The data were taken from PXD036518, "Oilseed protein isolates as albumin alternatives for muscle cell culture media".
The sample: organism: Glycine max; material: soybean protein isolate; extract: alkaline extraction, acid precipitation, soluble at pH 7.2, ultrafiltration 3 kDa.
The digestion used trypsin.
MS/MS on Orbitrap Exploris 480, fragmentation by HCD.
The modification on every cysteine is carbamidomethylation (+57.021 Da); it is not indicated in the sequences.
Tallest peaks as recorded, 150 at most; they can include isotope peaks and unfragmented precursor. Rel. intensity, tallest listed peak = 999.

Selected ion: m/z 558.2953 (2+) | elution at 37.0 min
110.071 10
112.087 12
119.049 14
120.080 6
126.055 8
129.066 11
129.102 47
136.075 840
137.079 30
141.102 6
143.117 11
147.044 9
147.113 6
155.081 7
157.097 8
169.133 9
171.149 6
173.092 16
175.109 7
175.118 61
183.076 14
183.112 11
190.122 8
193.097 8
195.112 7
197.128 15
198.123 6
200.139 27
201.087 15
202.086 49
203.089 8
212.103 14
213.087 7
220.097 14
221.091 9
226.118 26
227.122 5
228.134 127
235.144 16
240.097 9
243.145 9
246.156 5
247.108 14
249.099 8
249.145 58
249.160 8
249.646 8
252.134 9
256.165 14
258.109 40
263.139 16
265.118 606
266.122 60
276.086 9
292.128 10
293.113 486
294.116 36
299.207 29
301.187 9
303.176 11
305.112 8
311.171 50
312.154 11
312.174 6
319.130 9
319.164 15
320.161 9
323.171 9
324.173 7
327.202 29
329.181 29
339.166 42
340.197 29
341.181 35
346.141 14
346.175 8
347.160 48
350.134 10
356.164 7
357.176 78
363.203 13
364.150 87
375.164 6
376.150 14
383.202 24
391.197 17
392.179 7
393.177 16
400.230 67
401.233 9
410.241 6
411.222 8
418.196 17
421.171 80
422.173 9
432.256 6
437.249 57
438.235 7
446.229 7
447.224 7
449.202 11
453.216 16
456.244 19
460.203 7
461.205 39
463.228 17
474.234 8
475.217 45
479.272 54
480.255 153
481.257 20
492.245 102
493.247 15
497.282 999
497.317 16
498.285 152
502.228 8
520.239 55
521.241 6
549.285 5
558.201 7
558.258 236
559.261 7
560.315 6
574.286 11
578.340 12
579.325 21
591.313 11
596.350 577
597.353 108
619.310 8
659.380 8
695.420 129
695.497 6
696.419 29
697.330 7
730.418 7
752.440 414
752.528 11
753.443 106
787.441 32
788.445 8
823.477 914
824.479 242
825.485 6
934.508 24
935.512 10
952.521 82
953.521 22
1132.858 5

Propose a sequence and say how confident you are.
1. YEAGVVPPGAR, probability 99%

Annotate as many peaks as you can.
immonium R-NH3 = 112.09, internal-AG = 129.07, internal-GV-CO = 129.10, immonium Y = 136.08, immonium Y isotope = 137.08, internal-PG = 155.08, internal-GV = 157.10, internal-VP-CO = 169.13, internal-EA-CO = 173.09, y1 = 175.12, internal-EA-H2O = 183.08, internal-PP = 195.11, internal-VP = 197.13, internal-EA = 201.09, internal-PGA = 226.12, internal-PGA isotope = 227.12, internal-AGV = 228.13, internal-EAG-H2O = 240.10, y2 = 246.16, y5^2 = 249.15, y5^2 isotope = 249.65, internal-PPG = 252.13, internal-GVV = 256.17, internal-EAG = 258.11, a2 = 265.12, a2 isotope = 266.12, b2 = 293.11, b2 isotope = 294.12, y3 = 303.18, internal-PPGA = 323.17, internal-AGVV = 327.20, b3-H2O = 346.14, internal-EAGV = 357.18, b3 = 364.15, y4-NH3 = 383.20, a4 = 393.18, y4 = 400.23, y4 isotope = 401.23, b4 = 421.17, b4 isotope = 422.17, y5-NH3 = 480.26, y5-NH3 isotope = 481.26, a5 = 492.25, a5 isotope = 493.25, y5 = 497.28, y5 isotope = 498.29, b5-H2O = 502.23, b5 = 520.24, b5 isotope = 521.24, precursor-H2O^2 = 549.29, y6-NH3 = 579.33, a6 = 591.31, y6 = 596.35, y6 isotope = 597.35, b6 = 619.31, y7 = 695.42, y7 isotope = 696.42, y8 = 752.44, y8 isotope = 753.44, y9 = 823.48, y9 isotope = 824.48, y9 2nd isotope = 825.49, y10-H2O = 934.51, y10-H2O isotope = 935.51, y10 = 952.52, y10 isotope = 953.52

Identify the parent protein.
P24 oleosin isoform A (P29530, Glycine max), residues 20 to 30; it is shared, with other genes numbering 1.

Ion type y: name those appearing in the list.
y1, y2, y3, y4, y5, y6, y7, y8, y9 and y10.

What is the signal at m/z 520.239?
The identity of the m/z 520.239 peak is b5: the first 5 residues (YEAGV), charge 1+.